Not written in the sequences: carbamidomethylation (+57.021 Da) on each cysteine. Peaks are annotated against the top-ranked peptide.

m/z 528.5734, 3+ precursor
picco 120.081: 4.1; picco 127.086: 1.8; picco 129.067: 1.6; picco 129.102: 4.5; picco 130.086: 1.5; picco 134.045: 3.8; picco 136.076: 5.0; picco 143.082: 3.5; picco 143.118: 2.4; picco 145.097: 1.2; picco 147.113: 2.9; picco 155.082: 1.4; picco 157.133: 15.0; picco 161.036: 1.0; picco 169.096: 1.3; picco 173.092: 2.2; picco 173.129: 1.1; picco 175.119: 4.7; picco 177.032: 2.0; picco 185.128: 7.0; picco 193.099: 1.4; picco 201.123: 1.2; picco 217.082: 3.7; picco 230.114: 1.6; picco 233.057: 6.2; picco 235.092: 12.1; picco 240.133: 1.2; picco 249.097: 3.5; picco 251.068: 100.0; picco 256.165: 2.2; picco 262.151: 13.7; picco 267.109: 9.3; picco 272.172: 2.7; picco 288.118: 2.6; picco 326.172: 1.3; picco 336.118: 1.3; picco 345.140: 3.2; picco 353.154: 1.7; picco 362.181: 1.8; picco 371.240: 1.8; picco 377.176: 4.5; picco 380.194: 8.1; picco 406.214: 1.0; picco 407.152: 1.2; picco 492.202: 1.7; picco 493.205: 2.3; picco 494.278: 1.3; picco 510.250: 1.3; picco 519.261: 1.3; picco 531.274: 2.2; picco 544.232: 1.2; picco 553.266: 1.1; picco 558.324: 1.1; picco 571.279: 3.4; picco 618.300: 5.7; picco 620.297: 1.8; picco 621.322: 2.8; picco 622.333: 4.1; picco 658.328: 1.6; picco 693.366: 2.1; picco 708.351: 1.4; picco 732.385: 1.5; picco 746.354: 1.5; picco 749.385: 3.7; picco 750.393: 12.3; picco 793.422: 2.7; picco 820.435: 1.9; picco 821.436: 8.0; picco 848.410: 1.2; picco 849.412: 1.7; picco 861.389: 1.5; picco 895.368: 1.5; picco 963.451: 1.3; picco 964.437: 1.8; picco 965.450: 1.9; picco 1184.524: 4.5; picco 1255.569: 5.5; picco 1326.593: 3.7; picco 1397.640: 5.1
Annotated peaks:
| m/z | ion |
|---|---|
| 175.119 | y1 |
| 272.172 | y2 |
| 353.154 | b4 |
| 371.240 | y3 |
| 531.274 | y4 |
| 618.300 | y5 |
| 746.354 | y7 |
| 861.389 | y8 |
| 895.368 | b9 |
Matches:
#1 ASGHPCLN[+0.9840]GASCVPR (prob. 90%)
Modified residues: deamidation on N8
Elemental formula: C63H102N22O22S2
Explained intensity: 7%
Protein match: Agrin (AGRN, O00468)
Position in protein: 1825-1839
Measured neutral mass: 1582.698 Da

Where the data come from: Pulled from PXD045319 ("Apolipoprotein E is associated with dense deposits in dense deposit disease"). This one is from Homo sapiens. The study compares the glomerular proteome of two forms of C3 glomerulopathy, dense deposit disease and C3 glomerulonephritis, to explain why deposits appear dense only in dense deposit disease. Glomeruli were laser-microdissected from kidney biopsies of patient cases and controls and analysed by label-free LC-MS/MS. Sample details: material: laser-microdissected glomeruli (FFPE kidney biopsy). The digest was prepared with trypsin.